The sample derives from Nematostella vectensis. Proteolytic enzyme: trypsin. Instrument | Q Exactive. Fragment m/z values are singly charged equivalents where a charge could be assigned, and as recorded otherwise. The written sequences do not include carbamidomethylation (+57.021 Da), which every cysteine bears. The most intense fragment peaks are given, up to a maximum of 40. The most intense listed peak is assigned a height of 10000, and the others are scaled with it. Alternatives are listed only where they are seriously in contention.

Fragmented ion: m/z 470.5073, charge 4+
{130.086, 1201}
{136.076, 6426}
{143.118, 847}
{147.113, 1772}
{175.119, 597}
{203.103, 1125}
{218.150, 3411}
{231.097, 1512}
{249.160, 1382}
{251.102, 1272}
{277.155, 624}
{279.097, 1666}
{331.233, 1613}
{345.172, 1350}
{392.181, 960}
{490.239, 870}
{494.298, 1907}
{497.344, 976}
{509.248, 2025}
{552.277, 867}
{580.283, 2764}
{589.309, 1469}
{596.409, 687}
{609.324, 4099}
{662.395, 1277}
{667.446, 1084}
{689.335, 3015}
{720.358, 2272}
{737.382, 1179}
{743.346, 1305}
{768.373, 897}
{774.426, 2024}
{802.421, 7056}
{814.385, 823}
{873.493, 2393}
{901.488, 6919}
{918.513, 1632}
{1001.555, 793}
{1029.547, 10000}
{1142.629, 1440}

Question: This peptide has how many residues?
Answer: 16 amino acid residues.

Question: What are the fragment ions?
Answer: y1 +K = 147.113, y2 +A = 218.150, y3 +L = 331.233, y4 +Y = 494.298, y5 +D = 609.324, y6 +Q = 737.382, b2 +TE = 231.097, b5 +IHA = 552.277, b6 +H = 689.335, b6^2+ = 345.172, b7 +L = 802.421, b8 +V = 901.488, b9 +Q = 1029.547, b10 +L = 1142.629, y1-NH3 = 130.086, y6-NH3 = 720.358, a2 = 203.103, a7 = 774.426, a8 = 873.493, a9 = 1001.555, int. YL-CO = 249.160, int. DY-CO = 251.102, int. YL = 277.155, int. DY = 279.097, int. DYL = 392.181, imm. Y = 136.076

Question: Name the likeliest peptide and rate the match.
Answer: TEIHAHLVQLQDYLAK, firm, 99%

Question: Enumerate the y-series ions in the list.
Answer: y1, y2, y3, y4, y5 and y6.

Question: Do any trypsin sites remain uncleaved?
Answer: The peptide contains none.

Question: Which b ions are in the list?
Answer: b2, b5, b6, b7, b8, b9 and b10.